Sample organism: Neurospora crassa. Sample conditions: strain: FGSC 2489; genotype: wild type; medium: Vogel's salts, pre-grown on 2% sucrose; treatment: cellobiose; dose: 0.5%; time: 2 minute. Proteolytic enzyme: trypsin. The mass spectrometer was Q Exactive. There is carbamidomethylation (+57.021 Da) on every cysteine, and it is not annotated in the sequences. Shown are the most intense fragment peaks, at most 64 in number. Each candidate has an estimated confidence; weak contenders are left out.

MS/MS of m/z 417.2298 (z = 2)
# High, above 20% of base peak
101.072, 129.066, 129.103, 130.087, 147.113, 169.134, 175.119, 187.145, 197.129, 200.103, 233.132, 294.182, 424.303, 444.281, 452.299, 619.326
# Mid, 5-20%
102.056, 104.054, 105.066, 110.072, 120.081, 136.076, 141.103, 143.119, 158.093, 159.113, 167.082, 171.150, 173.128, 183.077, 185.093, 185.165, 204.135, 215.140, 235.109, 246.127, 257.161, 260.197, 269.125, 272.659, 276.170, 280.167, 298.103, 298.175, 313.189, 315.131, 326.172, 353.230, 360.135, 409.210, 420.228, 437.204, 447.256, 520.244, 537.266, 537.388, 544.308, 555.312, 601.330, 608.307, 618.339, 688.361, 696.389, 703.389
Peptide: TLAQCLK
Chance of being right: 95%
Modified residues: only the fixed ones
Elemental formula: C35H64N10O11S
Calculated monoisotopic mass: 832.4477 Da
Precursor error: -3.1 ppm
Intensity explained: 40%
Protein match: Importin beta-2 subunit (NCU03690, Q1K804)
Protein positions: 12-18
Ion assignments: 101.072 [immonium Q], 129.103 [y1-18], 130.087 [y1-17], 147.113 [y1], 187.145 [a2], 197.129 [b2-18], 215.140 [b2], 260.197 [y2], 313.189 [int. LAQ], 360.135 [int. AQC], 420.228 [y3], 619.326 [y5]